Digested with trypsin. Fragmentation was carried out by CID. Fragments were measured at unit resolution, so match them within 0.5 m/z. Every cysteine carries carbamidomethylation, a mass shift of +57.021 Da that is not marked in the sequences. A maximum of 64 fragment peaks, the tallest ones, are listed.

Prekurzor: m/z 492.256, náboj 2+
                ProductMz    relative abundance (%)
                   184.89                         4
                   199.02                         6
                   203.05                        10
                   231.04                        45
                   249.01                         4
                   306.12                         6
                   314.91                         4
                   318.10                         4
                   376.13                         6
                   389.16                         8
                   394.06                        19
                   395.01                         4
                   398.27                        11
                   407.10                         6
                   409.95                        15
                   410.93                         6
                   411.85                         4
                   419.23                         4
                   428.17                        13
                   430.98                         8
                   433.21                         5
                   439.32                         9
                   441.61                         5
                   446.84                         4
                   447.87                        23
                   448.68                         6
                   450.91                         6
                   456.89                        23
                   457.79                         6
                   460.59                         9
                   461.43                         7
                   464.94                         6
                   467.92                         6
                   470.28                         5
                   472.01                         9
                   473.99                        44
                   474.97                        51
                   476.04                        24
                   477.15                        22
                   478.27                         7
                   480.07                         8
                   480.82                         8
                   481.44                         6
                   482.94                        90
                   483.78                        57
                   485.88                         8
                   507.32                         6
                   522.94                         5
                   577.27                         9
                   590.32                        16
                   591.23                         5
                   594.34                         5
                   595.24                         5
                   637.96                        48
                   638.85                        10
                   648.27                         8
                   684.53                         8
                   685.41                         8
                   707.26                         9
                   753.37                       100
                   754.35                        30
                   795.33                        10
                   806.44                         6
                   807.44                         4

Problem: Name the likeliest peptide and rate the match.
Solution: TEYITTQK, probability 0.95

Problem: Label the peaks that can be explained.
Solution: 203.05 = a2; 231.04 = b2; 394.06 = b3; 395.01 = b3 isotope; 482.94 = precursor-H2O 2+; 507.32 = b4; 590.32 = y5; 591.23 = y5 isotope; 753.37 = y6; 754.35 = y6 isotope

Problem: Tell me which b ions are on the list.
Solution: b2, b3 and b4.

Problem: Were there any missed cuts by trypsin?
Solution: It has none.

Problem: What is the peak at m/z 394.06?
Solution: m/z 394.06, ion b3, the first 3 residues (TEY), charge 1+.

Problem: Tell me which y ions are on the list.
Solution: y5 and y6.